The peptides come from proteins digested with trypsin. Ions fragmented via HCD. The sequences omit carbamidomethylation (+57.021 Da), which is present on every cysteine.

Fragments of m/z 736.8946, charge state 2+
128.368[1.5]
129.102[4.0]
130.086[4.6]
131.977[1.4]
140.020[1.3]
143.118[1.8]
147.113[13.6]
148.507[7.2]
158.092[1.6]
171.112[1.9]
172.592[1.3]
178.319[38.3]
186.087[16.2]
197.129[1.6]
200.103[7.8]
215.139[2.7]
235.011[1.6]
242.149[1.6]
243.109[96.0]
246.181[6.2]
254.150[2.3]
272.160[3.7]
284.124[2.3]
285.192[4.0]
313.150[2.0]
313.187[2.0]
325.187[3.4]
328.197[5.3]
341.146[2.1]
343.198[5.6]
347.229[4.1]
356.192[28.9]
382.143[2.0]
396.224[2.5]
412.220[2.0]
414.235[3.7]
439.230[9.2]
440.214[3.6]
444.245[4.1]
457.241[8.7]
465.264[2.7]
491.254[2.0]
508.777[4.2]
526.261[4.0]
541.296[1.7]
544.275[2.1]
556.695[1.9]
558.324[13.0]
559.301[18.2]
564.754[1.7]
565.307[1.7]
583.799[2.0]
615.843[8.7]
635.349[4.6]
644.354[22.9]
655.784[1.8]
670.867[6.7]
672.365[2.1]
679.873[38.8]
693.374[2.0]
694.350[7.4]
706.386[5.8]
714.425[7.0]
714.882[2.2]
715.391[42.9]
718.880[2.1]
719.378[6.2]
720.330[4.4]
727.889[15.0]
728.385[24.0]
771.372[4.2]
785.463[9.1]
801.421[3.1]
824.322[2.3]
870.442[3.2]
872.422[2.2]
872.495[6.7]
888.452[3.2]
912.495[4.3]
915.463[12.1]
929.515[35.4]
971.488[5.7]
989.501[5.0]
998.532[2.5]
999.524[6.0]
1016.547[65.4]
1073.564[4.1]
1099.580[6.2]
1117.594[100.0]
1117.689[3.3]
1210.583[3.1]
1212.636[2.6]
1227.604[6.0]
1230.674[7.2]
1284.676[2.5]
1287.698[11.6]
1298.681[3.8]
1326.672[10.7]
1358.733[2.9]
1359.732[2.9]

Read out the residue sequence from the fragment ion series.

Precursor m/z 736.8946 at 2+ works out to 1471.775 Da neutral mass.

The y series goes from the C-terminus, and its starting value is water plus a proton (19.018):
y1 147.113: +128.095 = K
y2 246.181: +99.068 = V
y3 347.229: +101.048 = T
y5 558.324: +211.095 = maybe N + P; order not shown
y6 714.425: +156.101 = R
y7 785.463: +71.038 = A
y8 872.495: +87.032 = S
y9 929.515: +57.020 = G
y10 1016.547: +87.032 = S
y11 1117.594: +101.047 = T
y12 1230.674: +113.080 = L/I
y13 1287.698: +57.024 = G
y14 1358.733: +71.035 = A
What is left from the last y ion to MH+: 114.05 = tentatively N, or G + G

The b series is read from the N-terminus and starts from a proton (1.007):
b2 186.087: +185.080 = maybe A + N, or G + Q; order not shown
b3 243.109: +57.022 = G
b4 356.192: +113.083 = L/I
b5 457.241: +101.049 = T
b6 544.275: +87.034 = S
b 915.463: +371.188 = an unread stretch
b 1227.604: +312.141 = an unread stretch
b 1326.672: +99.068 = V
Gap from the last b ion to MH+ - H2O: 128.10 = K

From these steps alone: [gap 114.05]AGLTSGSAR[gap 211.095]TVK. Leu and Ile weigh the same, so both are written L.

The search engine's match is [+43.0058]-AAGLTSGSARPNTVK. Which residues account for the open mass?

114.05: [+43.0058]-A, 114.043 by calculation
211.095: PN, 211.096 by calculation
Calculated mass 1471.774 Da; observed 1471.775 Da.

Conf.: probable
Labelled peaks:
147.113 → y1 +K
246.181 → y2 +V
347.229 → y3 +T
558.324 → y5 +PN
714.425 → y6 +R
785.463 → y7 +A
872.495 → y8 +S
929.515 → y9 +G
465.264 → y9++
1016.547 → y10 +S
508.777 → y10++
1117.594 → y11 +T
559.301 → y11++
1230.674 → y12 +L
615.843 → y12++
1287.698 → y13 +G
644.354 → y13++
1358.733 → y14 +A
679.873 → y14++
186.087 → b2 +[+43.0058]-AA
243.109 → b3 +G
356.192 → b4 +L
457.241 → b5 +T
544.275 → b6 +S
915.463 → b10
1227.604 → b13 +PNT
1326.672 → b14 +V
129.102 → y1-H2O
130.086 → y1-NH3
444.245 → y4-NH3
541.296 → y5-NH3
912.495 → y9-NH3
998.532 → y10-H2O
999.524 → y10-NH3
1099.580 → y11-H2O
635.349 → y13-H2O++
670.867 → y14-H2O++
439.230 → b5-H2O
526.261 → b6-H2O
1210.583 → b13-NH3
158.092 → a2
328.197 → a4
1298.681 → a14
727.889 → p-H2O++
728.385 → p-NH3++
143.118 → int(GL-CO)
171.112 → int(GL)
197.129 → int(LT-H2O)
215.139 → int(LT)
242.149 → int(AGL)
254.150 → int(GLT-H2O)
272.160 → int(GLT)
313.150 → int(PNT)
343.198 → int(AGLT)
412.220 → int(PNTV)
1359.732 → y14 isotope